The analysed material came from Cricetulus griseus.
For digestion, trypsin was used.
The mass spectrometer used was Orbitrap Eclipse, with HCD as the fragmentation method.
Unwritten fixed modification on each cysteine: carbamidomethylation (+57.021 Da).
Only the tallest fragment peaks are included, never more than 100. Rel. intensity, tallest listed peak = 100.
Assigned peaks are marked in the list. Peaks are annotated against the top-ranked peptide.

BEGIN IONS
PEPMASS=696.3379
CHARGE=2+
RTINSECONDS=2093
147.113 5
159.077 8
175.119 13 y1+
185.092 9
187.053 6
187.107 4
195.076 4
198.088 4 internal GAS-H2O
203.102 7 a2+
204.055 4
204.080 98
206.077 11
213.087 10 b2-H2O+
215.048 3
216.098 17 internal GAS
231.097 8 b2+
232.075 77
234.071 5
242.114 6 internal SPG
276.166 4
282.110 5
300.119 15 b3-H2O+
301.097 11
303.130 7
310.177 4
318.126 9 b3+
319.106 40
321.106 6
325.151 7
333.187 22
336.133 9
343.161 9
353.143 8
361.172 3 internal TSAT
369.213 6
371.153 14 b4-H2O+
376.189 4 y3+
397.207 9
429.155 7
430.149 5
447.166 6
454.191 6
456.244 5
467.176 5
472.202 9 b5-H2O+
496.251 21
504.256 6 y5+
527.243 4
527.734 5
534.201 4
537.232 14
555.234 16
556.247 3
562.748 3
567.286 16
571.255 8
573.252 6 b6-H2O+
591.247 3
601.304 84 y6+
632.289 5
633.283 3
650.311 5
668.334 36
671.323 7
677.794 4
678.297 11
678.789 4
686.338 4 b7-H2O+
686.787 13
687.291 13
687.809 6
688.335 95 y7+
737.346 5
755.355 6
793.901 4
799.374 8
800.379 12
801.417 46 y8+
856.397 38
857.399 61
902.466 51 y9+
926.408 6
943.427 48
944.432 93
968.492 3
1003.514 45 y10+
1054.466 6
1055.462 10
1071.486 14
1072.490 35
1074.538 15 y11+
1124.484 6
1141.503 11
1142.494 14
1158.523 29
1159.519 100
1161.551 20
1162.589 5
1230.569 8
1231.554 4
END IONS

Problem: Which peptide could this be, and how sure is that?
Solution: ETSATTLSPGASNR (99%)
Apparently also in the isolation window: CASQSGMTAYGTR, charge 2, m/z 695.29; its peaks: b2+ 232.075, y2+ 276.166, b3+ 319.106, y3+ 333.187, b4+ 447.166, y4+ 496.251, y5+ 567.286, y6+ 668.334, y7+ 799.374, y8+ 856.397, y9+ 943.427, y10+ 1071.486, y11+ 1158.523